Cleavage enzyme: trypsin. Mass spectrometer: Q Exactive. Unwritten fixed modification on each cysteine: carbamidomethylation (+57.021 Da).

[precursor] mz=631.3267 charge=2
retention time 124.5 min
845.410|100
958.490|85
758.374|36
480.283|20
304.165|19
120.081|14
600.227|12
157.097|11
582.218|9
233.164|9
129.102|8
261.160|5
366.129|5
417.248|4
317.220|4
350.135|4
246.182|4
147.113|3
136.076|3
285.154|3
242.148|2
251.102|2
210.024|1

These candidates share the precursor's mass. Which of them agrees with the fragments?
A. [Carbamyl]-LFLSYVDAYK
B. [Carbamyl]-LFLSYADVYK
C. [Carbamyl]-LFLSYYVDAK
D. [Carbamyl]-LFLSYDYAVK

D, [Carbamyl]-LFLSYDYAVK. Matches among the b and y ions: 7 for A, 7 for B, 7 for C and 10 for D.

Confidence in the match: probable
Peak identities:
120.081,imm F
129.102,a1
136.076,imm Y
147.113,y1
157.097,b1
233.164,internal FL-28
246.182,y2
251.102,internal SY
261.160,internal FL
304.165,b2
317.220,y3
350.135,internal DYA
366.129,internal SYD
417.248,b3
480.283,y4
758.374,y6
845.410,y7
958.490,y8